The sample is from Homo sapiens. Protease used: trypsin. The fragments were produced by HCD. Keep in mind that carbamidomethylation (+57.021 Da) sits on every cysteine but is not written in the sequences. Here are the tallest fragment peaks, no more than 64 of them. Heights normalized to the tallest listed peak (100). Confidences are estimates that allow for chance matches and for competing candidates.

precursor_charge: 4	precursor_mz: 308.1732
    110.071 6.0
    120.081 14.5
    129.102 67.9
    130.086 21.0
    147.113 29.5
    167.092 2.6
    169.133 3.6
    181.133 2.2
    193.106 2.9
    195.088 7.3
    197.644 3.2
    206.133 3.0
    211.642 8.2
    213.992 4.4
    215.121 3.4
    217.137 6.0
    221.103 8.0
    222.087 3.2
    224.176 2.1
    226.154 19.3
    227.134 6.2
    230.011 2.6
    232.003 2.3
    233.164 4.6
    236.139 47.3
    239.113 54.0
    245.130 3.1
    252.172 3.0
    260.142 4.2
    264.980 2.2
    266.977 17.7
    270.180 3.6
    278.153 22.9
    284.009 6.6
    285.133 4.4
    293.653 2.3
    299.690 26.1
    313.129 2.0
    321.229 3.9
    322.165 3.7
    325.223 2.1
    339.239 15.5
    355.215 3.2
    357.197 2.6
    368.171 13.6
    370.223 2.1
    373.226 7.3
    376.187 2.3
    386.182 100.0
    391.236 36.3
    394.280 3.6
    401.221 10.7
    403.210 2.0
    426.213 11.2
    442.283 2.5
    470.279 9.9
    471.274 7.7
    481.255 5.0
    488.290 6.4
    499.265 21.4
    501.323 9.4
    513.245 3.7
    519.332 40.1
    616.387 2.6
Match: THFLDPKLMK
How sure: 0.99
Other possibilities: none in contention
Calculated monoisotopic mass: 1228.6638 Da; Precursor error: -0.1 ppm; Bonds covered: 8 of 9; Taxon: Homo sapiens; Neutral mass: 1228.664 Da
Assigned peaks:
147.11,y1
278.15,y2
391.24,y3
519.33,y4
616.39,y5
206.13,y5+++
239.11,b2
386.18,b3
499.27,b4
129.10,y1-H2O
130.09,y1-NH3
260.14,y2-H2O
373.23,y3-H2O
501.32,y4-H2O
221.10,b2-H2O
368.17,b3-H2O
481.26,b4-H2O
471.27,a4
217.14,LM-CO internal
226.15,PK internal
245.13,LM internal
285.13,HF internal
339.24,PKL internal
376.19,FLD internal
470.28,PKLM internal
513.25,HFLD internal
110.07,immonium H
120.08,immonium F